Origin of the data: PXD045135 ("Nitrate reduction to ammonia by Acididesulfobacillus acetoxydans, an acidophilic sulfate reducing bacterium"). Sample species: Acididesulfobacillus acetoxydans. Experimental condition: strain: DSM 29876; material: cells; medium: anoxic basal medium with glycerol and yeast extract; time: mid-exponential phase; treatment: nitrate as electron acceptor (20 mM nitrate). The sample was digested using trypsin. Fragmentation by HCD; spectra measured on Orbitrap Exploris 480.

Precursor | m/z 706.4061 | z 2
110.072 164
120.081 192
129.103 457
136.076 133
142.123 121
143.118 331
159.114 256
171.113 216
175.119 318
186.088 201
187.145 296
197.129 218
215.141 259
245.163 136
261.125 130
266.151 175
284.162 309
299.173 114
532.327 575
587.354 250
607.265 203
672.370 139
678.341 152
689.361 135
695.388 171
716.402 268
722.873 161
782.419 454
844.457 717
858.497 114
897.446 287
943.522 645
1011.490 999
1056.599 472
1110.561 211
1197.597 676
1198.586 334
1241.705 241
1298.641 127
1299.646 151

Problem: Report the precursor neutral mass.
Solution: In daltons, 1410.798, from (m/z − 1.00728) × 2.

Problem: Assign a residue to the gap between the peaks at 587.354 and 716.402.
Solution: The residue matching the gap of 129.048 is glutamate (E), residue mass 129.043.

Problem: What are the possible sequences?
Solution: AVGQLVQEGLLER
ID confidence: 99%

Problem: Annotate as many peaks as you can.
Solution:
143.118 a2
171.113 b2
175.119 y1
299.173 int GQL
587.354 y5
716.402 y6
844.457 y7
943.522 y8
1056.599 y9
1241.705 y11
Further peaks fit a co-eluting peptide: ITSVNDSYPLFR [z=2] - b2 215.141, y4 532.327, y5 695.388, y6 782.419, y7 897.446, y8 1011.490, y9 1110.561, y10 1197.597, y11 1298.641